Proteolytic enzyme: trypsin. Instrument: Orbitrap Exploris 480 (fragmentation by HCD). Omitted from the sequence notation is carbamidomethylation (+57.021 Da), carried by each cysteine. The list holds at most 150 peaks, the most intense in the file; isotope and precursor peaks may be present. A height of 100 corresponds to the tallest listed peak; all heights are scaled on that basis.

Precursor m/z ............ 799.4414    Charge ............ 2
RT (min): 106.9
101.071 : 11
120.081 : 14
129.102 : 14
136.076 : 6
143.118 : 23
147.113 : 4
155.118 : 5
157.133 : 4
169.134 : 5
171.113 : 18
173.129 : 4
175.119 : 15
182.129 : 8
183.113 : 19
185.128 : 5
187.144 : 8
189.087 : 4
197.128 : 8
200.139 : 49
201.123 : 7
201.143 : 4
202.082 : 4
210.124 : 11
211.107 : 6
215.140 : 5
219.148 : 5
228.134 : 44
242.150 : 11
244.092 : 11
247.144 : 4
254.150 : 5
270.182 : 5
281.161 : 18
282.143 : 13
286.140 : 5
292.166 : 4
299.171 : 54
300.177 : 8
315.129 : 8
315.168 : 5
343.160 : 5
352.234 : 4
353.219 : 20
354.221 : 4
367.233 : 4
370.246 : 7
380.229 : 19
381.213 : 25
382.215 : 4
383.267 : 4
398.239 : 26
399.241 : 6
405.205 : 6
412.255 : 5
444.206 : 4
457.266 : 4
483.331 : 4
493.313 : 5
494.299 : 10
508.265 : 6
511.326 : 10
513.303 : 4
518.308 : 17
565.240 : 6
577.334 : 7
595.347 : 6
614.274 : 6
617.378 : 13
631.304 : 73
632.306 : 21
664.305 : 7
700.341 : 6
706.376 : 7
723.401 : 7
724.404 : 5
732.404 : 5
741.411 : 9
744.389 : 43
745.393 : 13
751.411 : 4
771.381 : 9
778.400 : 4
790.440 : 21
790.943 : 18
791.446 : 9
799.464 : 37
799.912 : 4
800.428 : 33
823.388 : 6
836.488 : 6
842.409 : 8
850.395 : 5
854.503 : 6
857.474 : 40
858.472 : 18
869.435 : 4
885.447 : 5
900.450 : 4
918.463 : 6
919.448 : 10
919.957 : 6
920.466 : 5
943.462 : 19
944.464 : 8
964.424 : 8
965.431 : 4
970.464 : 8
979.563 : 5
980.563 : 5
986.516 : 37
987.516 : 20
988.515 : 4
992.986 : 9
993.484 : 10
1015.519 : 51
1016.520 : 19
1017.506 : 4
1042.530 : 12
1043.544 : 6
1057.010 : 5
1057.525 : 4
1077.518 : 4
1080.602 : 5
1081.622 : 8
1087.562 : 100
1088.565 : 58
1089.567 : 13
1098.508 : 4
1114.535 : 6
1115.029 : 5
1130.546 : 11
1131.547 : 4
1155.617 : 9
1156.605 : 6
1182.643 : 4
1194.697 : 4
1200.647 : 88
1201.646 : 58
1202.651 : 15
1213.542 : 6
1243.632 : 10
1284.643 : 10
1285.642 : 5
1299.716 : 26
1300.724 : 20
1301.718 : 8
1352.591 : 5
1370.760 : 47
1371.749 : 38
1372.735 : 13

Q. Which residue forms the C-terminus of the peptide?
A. Arginine (R)

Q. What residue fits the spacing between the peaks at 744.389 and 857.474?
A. The match is leucine or isoleucine (L/I): gap 113.085, residue mass 113.084.

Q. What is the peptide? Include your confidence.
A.
  QVAVLTEILPETER, very strong

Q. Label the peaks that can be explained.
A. 175.12 [y1 +R], 405.21 [y3 +TE], 631.30 [y5 +PE], 744.39 [y6 +L], 857.47 [y7 +I], 986.52 [y8 +E], 1087.56 [y9 +T], 1200.65 [y10 +L], 1299.72 [y11 +V], 1370.76 [y12 +A], 228.13 [b2 +QV], 299.17 [b3 +A], 398.24 [b4 +V], 511.33 [b5 +L], 741.41 [b7 +TE], 854.50 [b8 +I], 614.27 [y5-NH3], 1182.64 [y10-H2O], 210.12 [b2-H2O], 211.11 [b2-NH3], 281.16 [b3-H2O], 282.14 [b3-NH3], 380.23 [b4-H2O], 381.21 [b4-NH3], 493.31 [b5-H2O], 494.30 [b5-NH3], 595.35 [b6-NH3], 723.40 [b7-H2O], 836.49 [b8-H2O], 101.07 [a1], 200.14 [a2], 370.25 [a4], 483.33 [a5], 790.44 [precursor-H2O++], 187.14 [internal-LT-CO], 197.13 [internal-LT-H2O], 215.14 [internal-LT], 270.18 [internal-VAV], 383.27 [internal-VAVL], 457.27 [internal-LTEI], 201.14 [a2 13C], 300.18 [b3 13C], 382.22 [b4-NH3 13C], 399.24 [b4 13C], 632.31 [y5 13C], 724.40 [b7-H2O 13C], 745.39 [y6 13C], 790.94 [precursor-H2O++ 13C], 791.45 [precursor-H2O++ 13C2], 858.47 [y7 13C], 987.52 [y8 13C], 988.52 [y8 13C2], 1088.57 [y9 13C], 1089.57 [y9 13C2], 1201.65 [y10 13C], 1202.65 [y10 13C2], 1300.72 [y11 13C], 1301.72 [y11 13C2]
Likely interfering peptide: VADGAFTSDYKLDPGEDVPVFR/3 at m/z 800.05, with 171.11 [b2], 286.14 [b3], 343.16 [b4], 518.31 [y4], 617.38 [y5], 732.40 [y6], 918.46 [y8], 1015.52 [y9], 1130.55 [y10], 1243.63 [y11]